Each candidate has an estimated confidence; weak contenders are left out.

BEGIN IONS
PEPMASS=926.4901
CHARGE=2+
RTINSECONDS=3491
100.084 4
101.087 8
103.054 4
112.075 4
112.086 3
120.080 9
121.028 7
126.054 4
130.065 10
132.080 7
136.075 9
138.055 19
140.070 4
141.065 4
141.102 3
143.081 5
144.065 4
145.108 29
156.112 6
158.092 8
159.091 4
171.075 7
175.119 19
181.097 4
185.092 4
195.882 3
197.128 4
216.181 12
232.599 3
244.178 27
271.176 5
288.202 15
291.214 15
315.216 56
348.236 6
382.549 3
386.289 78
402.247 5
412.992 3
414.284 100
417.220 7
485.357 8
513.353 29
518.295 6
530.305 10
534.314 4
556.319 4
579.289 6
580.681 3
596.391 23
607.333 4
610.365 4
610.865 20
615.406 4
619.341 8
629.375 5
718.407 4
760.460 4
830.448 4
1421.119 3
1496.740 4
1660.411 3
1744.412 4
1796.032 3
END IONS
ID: [+144.1021]-VAVVTYNNEVTTEIR (confidence 90%)
Formula: C78[13C]3H134N21[15N]O27
Backbone bonds with an ion: 9 of 14
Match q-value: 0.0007
Protein match: Collagen alpha-3(VI) chain (COL6A3, P12111)
Protein positions: 2445-2459
Peak annotations: 112.086: immonium R-17, 136.075: immonium Y, 145.108: whole tag, 158.092: y1-17, 175.119: y1, 216.181: a1, 244.178: b1, 271.176: y2-17, 288.202: y2, 315.216: b2, 386.289: a3, 414.284: b3, 485.357: a4, 513.353: b4, 518.295: y4, 596.391: b5-18, 619.341: y5, 718.407: y6

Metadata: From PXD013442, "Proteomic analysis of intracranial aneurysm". The sample material stems from Homo sapiens. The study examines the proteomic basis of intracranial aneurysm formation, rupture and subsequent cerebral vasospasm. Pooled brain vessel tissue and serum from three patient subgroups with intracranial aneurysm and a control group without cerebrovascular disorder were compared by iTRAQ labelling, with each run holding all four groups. The sample: material: brain vessel tissue; groups in itraq mix: control and three intracranial aneurysm subgroups (pooled). The digestion used trypsin. MS instrument: LTQ Orbitrap | fragmentation: HCD.